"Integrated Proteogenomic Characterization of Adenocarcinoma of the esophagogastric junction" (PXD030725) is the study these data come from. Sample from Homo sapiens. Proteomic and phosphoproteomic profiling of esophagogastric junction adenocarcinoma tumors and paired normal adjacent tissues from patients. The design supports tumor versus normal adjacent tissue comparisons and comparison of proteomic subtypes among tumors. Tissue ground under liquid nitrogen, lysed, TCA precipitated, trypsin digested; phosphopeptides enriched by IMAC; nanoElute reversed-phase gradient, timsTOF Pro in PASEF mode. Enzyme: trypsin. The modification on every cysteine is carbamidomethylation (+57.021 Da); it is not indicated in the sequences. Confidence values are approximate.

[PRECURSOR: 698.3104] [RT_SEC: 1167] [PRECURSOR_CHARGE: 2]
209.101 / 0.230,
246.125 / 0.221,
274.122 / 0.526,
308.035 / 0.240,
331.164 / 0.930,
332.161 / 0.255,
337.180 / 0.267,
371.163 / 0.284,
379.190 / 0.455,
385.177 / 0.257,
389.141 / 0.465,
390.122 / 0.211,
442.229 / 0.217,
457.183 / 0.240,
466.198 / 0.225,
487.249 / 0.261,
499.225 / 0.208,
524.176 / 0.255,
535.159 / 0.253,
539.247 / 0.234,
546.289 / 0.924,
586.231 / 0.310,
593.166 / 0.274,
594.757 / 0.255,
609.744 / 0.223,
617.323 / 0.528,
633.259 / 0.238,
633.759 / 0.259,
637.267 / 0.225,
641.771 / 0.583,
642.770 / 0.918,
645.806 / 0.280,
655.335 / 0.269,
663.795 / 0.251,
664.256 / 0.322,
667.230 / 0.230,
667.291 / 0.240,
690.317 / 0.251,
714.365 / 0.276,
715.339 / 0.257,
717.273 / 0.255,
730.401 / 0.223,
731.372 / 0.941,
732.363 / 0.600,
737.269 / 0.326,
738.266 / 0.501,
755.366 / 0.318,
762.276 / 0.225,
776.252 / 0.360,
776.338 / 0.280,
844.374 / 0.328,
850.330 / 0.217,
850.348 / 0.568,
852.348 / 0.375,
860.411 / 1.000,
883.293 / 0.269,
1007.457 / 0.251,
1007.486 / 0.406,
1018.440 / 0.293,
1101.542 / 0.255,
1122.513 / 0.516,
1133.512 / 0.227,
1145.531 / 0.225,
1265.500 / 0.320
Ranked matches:
1. ICDFENASKPQS (prob. 0.99)
PTMs: only the fixed ones
Formula: C58H90N16O22S
Calculated mass: 1394.6136 Da
Precursor mass error: -5.3 ppm
Backbone bonds with an ion: 8 of 11
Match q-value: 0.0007
Specificity: one end was not made by the enzyme
Labelled peaks: y8 = 860.411, y7 = 731.372, y3 = 331.164, y5 = 546.289, y11²⁺ = 641.771, b7 = 850.348, y6 = 617.323, b2 = 274.122, y10 = 1122.513, y9 = 1007.486, y11-NH3 = 1265.500, y11-NH3²⁺ iso1 = 633.759, y11-NH3²⁺ = 633.259, b11-NH3²⁺ = 637.267, b6-NH3 = 762.276, a2 = 246.125, y4-NH3 = 442.229